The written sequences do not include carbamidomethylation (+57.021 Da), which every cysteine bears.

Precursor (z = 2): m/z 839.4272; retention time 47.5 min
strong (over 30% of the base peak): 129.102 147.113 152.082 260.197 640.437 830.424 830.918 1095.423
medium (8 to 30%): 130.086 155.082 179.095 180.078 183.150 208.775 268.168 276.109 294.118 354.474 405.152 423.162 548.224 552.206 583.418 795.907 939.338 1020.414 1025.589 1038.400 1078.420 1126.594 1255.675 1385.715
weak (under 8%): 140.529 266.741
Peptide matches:
  (+42.01)-HNEETGDNVGPLIIK, probability 90%
Mods: acetylation on the N-terminus
Precursor mass error: +1.7 ppm
Taxon: Homo sapiens
Neutral mass: 1676.840 Da
Order taken from the database: G6-N8, P11-I13
Annotated peaks: {"129.102": "y_1-H2O", "130.086": "y_1-NH3", "147.113": "y_1", "152.082": "a_1", "155.082": "internal GP", "180.078": "b_1", "260.197": "y_2", "276.109": "b_2-H2O", "294.118": "b_2", "405.152": "b_3-H2O", "423.162": "b_3", "548.224": "b_10(2+)", "552.206": "b_4", "583.418": "y_5", "640.437": "y_6", "830.424": "parent-H2O(2+)", "830.918": "parent-NH3(2+)", "939.338": "b_8", "1020.414": "b_9-H2O", "1025.589": "y_10", "1038.400": "b_9", "1078.420": "b_10-NH3", "1095.423": "b_10", "1255.675": "y_12"}

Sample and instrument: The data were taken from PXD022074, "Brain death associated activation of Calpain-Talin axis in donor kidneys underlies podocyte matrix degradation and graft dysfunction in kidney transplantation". The sample derives from Homo sapiens. Conditions of this sample: run type: fraction series; material: kidney cortex biopsy, pooled; fraction: gel slice 23. The digestion used trypsin. Note that the instrument was Q Exactive HF.